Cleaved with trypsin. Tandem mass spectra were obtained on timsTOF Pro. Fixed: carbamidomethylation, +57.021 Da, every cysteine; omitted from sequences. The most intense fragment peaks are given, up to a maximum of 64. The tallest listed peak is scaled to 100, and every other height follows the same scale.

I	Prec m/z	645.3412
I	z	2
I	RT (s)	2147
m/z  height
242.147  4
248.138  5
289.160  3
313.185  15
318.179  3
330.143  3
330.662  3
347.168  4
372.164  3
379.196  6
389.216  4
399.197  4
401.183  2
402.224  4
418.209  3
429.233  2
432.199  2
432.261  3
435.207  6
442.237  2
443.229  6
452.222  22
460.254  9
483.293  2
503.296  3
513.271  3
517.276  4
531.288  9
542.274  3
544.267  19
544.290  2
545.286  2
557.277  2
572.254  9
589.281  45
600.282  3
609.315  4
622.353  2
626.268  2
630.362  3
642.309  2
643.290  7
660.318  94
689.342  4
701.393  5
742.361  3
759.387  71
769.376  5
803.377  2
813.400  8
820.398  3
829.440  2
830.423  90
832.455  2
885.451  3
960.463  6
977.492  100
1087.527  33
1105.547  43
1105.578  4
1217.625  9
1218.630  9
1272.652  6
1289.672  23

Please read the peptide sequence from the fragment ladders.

The precursor at m/z 645.3412 with charge 2+ has a neutral mass of 1288.668 Da.

y series, reading in from the C-terminus, initial value water plus a proton (19.018):
y2 289.160: +270.142 = a mass that would fit N + R
y3 452.222: +163.062 = Y
y4 589.281: +137.059 = H
y5 660.318: +71.037 = A
y6 759.387: +99.069 = V
y7 830.423: +71.036 = A
y8 977.492: +147.069 = F
y9 1105.547: +128.055 = Q
y10 1218.630: +113.083 = L/I
End of the y ladder to MH+: 71.05 = A

Reading from the N-terminal end, the b series starts at a proton (1.007):
b(n) 313.185: +312.178 = an open gap
b(n) 460.254: +147.069 = F
b(n) 531.288: +71.034 = A
b(n) 630.362: +99.074 = V
b(n) 701.393: +71.031 = A

So far the sequence reads ALQFAVAHY<gap 270.142>, with masses in place of the unread parts. L stands for leucine or isoleucine, which have the same mass.

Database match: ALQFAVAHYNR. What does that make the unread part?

270.142 = NR (calculated 270.144)
Total: 1288.668 Da calculated, 1288.668 Da from the precursor.

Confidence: 99%
Peaks accounted for:
mz,ion
242.147,LQ internal
289.160,y_2
313.185,b_3
318.179,FAV internal
330.662,y_5^2
347.168,QFA internal
372.164,AHY internal
389.216,LQF internal
432.261,a_4
442.237,b_4-18
443.229,b_4-17
452.222,y_3
460.254,b_4
503.296,a_5
531.288,b_5
572.254,y_4-17
589.281,y_4
630.362,b_6
643.290,y_5-17
660.318,y_5
701.393,b_7
742.361,y_6-17
759.387,y_6
813.400,y_7-17
830.423,y_7
960.463,y_8-17
977.492,y_8
1105.547,y_9
1218.630,y_10
1289.672,p